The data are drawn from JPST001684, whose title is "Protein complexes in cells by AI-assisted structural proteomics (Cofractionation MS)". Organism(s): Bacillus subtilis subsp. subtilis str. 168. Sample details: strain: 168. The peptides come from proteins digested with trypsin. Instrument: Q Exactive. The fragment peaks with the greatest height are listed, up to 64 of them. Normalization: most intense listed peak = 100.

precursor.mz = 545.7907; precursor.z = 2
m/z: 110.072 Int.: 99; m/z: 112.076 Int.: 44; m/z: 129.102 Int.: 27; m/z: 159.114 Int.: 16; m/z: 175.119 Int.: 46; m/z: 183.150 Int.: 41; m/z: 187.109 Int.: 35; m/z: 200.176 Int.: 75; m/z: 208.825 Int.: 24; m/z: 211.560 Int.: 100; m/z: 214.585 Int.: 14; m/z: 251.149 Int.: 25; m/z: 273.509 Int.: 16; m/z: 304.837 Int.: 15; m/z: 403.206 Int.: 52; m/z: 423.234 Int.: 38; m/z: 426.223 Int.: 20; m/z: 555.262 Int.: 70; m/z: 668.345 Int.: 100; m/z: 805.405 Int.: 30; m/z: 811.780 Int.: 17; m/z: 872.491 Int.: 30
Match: VSVHLEGHGR, 99%
Modifications: none
Calculated mass: 1089.5679 Da
Mass error: -1.0 ppm
Intensity explained: 57%
Bond coverage: 6 of 9
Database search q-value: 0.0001
Source protein: Surfactin synthase subunit 1 (srfAA, P27206)
Assigned peaks: 175.119: y1 | 426.223: y4 | 555.262: y5 | 668.345: y6 | 805.405: y7 | 403.206: y7++ | 187.109: b2 | 423.234: b4 | 159.114: a2 | 251.149: internal-HL | 110.072: Imm-H